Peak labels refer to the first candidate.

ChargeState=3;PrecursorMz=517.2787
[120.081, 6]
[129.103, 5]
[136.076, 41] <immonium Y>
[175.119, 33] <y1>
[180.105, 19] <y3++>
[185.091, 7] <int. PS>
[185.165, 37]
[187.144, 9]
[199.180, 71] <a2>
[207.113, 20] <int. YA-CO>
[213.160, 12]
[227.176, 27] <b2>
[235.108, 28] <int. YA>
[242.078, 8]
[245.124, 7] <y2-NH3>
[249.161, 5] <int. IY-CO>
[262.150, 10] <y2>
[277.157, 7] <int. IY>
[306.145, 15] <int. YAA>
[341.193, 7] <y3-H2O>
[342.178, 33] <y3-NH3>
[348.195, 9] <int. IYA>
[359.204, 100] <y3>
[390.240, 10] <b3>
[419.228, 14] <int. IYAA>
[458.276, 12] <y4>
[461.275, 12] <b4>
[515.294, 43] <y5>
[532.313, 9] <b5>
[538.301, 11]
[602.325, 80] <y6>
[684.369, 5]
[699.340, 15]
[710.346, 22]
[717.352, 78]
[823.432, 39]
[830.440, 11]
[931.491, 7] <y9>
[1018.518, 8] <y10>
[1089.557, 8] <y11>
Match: LIYAASSLQ[Deamidated]SGVPSR
Confidence in the match: 0.95
Modifications: deamidation on Q9; Formula: C68H112N18O23; Precursor mass error: -0.3 ppm; Matched intensity: 71%; Backbone bonds with an ion: 11 of 14; Measured neutral mass: 1548.814 Da; Residues the ladder does not order: S7-Q9

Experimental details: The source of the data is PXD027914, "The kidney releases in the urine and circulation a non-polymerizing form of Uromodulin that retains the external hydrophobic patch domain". Source species: Homo sapiens. Sample conditions: material: urine; method: Orbitrap Exploris 480, FAIMS 3 compensation voltages, 180 min gradient. The sample was digested using trypsin. Fragmentation: HCD.